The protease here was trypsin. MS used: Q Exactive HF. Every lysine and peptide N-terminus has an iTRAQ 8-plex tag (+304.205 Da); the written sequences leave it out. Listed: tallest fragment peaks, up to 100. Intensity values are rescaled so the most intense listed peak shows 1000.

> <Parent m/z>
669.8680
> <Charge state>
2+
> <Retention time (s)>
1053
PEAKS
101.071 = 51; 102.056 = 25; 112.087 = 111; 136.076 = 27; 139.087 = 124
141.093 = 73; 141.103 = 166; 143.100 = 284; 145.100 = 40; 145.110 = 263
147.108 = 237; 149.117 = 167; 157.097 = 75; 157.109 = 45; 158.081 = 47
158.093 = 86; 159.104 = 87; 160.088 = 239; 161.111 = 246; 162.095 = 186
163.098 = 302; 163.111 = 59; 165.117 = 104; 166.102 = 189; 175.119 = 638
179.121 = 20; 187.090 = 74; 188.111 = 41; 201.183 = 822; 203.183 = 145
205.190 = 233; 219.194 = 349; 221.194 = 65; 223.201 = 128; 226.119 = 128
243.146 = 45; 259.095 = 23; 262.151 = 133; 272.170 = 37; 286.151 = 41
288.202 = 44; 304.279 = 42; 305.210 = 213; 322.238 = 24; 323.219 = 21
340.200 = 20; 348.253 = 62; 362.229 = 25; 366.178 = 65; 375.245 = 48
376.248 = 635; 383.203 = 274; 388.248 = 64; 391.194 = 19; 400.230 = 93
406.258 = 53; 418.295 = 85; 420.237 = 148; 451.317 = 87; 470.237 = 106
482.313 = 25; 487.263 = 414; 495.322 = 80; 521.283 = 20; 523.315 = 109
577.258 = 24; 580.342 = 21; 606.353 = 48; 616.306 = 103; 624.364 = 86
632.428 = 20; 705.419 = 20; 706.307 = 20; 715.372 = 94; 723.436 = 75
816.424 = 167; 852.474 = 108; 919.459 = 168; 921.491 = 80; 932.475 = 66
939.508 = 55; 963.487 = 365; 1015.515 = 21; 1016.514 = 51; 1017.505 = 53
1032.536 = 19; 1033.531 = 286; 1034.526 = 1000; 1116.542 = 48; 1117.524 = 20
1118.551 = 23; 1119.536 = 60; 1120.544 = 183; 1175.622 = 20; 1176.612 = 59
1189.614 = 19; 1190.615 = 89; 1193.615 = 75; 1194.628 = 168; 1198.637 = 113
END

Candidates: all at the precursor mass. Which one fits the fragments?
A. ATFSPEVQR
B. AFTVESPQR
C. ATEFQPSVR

B, AFTVESPQR. Counting the matched b and y ions gives 5 for A, 13 for B and 3 for C.

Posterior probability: 99%
Assigned peaks:
  175.119 y1
  376.248 b1
  487.263 y4
  963.487 y8
  383.203 y3-17
  305.210 whole tag
  816.424 y7
  112.087 immonium R-17
  523.315 b2
  852.474 b5
  470.237 y4-17
  616.306 y5
  715.372 y6
  400.230 y3
  624.364 b3
  158.093 y1-17
  921.491 b6-18
  495.322 a2
  723.436 b4
  348.253 a1
  939.508 b6
  101.071 immonium Q
  606.353 b3-18
  157.109 y1-18
  286.151 y2-17
  102.056 immonium E
  705.419 b4-18